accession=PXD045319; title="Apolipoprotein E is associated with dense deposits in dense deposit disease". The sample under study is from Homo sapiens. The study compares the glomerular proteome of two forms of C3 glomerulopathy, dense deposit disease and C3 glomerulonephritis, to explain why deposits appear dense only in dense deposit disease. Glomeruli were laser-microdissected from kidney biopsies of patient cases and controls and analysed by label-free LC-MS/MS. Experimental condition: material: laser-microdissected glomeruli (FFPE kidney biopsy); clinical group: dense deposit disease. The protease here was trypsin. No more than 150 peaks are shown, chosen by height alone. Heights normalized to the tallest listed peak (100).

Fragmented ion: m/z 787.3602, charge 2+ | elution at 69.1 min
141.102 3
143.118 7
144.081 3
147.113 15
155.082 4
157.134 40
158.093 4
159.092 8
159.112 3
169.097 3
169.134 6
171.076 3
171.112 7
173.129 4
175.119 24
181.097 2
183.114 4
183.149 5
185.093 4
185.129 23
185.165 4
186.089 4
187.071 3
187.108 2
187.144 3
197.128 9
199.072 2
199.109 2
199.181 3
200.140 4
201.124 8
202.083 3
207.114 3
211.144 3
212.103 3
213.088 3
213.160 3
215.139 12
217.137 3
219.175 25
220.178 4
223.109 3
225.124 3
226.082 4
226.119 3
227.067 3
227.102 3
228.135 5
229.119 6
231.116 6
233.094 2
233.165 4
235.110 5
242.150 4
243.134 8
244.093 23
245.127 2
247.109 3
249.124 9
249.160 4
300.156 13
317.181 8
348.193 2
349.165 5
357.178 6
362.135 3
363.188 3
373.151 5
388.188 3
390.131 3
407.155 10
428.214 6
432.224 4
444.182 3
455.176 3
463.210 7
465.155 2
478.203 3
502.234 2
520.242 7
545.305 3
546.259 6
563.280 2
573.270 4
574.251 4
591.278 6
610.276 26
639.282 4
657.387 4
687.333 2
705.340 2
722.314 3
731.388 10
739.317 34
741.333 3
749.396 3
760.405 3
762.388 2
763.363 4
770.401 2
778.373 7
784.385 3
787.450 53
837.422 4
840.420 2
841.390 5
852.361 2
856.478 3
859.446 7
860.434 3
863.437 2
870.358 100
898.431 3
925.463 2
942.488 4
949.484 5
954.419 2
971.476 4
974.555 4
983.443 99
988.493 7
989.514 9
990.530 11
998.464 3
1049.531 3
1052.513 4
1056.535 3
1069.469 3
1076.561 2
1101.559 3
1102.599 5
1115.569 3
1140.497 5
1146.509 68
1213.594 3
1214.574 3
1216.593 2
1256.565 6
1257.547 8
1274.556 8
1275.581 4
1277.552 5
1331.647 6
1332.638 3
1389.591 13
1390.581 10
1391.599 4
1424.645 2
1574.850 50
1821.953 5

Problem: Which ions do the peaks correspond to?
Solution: y1 +R at 175.12, y3 +AC at 349.17, y4 +N at 463.21, y5 +F at 610.28, y6 +E at 739.32, y7 +M at 870.36, y8 +L at 983.44, y9 +Y at 1146.51, y10 +Q at 1274.56, y11 +D at 1389.59, b2 +AL at 185.13, b3 +D at 300.16, b4 +Q at 428.21, b5 +Y at 591.28, y1-NH3 at 158.09, y10-H2O at 1256.57, y10-NH3 at 1257.55, b5-H2O at 573.27, b5-NH3 at 574.25, b6-NH3 at 687.33, a2 at 157.13, a5 at 563.28, internal NA at 186.09, internal LD-CO at 201.12, internal LD at 229.12, internal DQ at 244.09, internal LDQ at 357.18, internal DQY at 407.16, internal LDQY at 520.24

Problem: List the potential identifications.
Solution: ALDQYLMEFNACR
Estimated confidence: 99%

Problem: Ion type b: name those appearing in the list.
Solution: b2, b3, b4 and b5.

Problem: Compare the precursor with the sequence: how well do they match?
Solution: The error is -0.4 ppm, given a calculated m/z of 787.3605.

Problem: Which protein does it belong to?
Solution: Complement component C8 alpha chain (C8A, P07357), residues 486 to 498.